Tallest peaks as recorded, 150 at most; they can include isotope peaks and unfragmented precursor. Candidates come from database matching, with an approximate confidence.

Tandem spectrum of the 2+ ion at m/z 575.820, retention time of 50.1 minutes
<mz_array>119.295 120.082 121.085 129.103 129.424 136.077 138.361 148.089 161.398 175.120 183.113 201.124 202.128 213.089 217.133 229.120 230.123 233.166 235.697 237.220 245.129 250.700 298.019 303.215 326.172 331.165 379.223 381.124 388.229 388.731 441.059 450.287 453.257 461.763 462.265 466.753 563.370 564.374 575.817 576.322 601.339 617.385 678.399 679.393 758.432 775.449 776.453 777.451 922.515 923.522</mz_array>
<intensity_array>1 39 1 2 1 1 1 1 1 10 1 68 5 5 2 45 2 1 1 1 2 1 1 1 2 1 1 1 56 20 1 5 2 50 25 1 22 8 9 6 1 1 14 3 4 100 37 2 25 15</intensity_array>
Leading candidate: DIFPDLFKR [99%]
Molecular formula: C55H83N13O14; Theoretical neutral mass: 1149.6182 Da; Explained intensity: 95%; Protein's organism: Homo sapiens; Observed mass: 1149.625 Da
What each peak is:
- immonium F, 120.082
- immonium F iso1, 121.085
- y_1, 175.120
- a_2, 201.124
- a_2 iso1, 202.128
- internal PD, 213.089
- internal FP-CO, 217.133
- b_2, 229.120
- b_2 iso1, 230.123
- internal FP, 245.129
- y_2, 303.215
- internal PDL, 326.172
- y_6-H2O++, 379.223
- y_6++, 388.229
- y_6++ iso1, 388.731
- y_3, 450.287
- y_7++, 461.763
- y_7++ iso1, 462.265
- y_4, 563.370
- y_4 iso1, 564.374
- prec++, 575.817
- prec++ iso1, 576.322
- internal PDLFK, 601.339
- y_5, 678.399
- y_6, 775.449
- y_6 iso1, 776.453
- y_6 iso2, 777.451
- y_7, 922.515
- y_7 iso1, 923.522

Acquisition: The material is from Homo sapiens. Proteolysis was carried out with trypsin. The peptide ions were fragmented by HCD.